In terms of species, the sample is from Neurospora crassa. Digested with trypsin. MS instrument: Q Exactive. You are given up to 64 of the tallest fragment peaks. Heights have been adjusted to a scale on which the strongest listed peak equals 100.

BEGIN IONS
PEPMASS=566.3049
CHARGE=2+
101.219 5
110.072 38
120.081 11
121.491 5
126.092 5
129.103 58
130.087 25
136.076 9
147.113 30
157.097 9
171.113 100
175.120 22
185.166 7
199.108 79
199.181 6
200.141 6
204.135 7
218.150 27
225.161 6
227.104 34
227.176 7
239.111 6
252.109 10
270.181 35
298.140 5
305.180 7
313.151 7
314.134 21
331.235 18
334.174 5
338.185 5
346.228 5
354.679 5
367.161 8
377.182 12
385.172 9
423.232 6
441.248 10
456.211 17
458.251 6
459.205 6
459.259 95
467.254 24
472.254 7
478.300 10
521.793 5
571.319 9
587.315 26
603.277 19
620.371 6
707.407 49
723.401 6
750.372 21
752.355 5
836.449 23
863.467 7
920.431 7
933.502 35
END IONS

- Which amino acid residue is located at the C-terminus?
  Lysine, i.e. K.

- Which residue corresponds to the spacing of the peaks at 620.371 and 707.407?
  A gap of 87.036 fits serine (S), residue mass 87.032.

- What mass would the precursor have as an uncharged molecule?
  The value is 1130.595 Da, the product of (m/z − 1.00728) and 2.

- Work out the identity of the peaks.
    147.11 y1 +K
  218.15 y2 +A
  331.24 y3 +L
  478.30 y4 +F
  620.37 y6 +AA
  707.41 y7 +S
  836.45 y8 +E
  933.50 y9 +P
  467.25 y9++
  199.11 b2 +PT
  129.10 y1-H2O
  130.09 y1-NH3
  200.14 y2-H2O
  458.25 y9-H2O++
  171.11 a2
  227.10 int PE
  314.13 int PES
  377.18 int SAAF
  385.17 int PESA
  456.21 int PESAA
  603.28 int PESAAF
  120.08 immonium F

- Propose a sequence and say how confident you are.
  1) PTPESAAFLAK, 99%

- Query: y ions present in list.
  y1, y2, y3, y4, y6, y7, y8 and y9.